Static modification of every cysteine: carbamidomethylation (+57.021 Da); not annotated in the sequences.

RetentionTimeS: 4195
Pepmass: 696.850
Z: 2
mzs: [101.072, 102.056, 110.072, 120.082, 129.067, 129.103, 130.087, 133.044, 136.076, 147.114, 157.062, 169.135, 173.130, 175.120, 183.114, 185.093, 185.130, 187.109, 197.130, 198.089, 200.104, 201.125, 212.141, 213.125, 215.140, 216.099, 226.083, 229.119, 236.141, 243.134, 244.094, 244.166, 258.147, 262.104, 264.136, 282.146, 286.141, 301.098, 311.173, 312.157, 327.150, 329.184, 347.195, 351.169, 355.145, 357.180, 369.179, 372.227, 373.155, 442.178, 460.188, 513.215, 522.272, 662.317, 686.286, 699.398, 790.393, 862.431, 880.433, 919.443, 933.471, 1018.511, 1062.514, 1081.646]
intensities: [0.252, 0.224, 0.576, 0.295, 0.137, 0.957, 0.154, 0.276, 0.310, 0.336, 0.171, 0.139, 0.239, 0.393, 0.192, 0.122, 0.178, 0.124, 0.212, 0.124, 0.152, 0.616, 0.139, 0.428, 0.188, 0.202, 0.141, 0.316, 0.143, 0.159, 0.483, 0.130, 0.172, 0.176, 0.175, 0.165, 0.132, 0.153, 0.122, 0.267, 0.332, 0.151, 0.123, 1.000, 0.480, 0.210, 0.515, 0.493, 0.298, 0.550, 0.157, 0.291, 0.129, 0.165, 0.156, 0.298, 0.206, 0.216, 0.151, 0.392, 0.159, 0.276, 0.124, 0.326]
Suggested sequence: SSSLVEDLNTAEK, 99%
PTMs: none
Formula: C57H97N15O25
Monoisotopic mass: 1391.6780 Da
Matched intensity: 24%
Bonds covered: 6 of 12
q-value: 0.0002
Stretches of unproven order: D7-T10, A11-E12
Labelled peaks: 147.114 [y1], 347.195 [y3], 790.393 [y7], 919.443 [y8], 1018.511 [y9], 262.104 [b3], 129.103 [y1-H2O], 130.087 [y1-NH3], 258.147 [y2-H2O], 329.184 [y3-H2O], 157.062 [b2-H2O], 244.094 [b3-H2O], 357.180 [b4-H2O], 102.056 [E immonium]
Likely interfering peptide: QSLEASLAETEGR, 2+, precursor 695.85. Ions: 175.120 [y1], 216.099 [b2], 662.317 [y6], 862.431 [y8], 933.471 [y9], 1062.514 [y10]

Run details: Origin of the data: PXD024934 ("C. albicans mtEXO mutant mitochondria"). Organism: Candida albicans. The sample: material: isolated mitochondria; extract: FASP trypsin digest. Digest: trypsin. Mass spectrometer LTQ Orbitrap Elite, fragmentation HCD.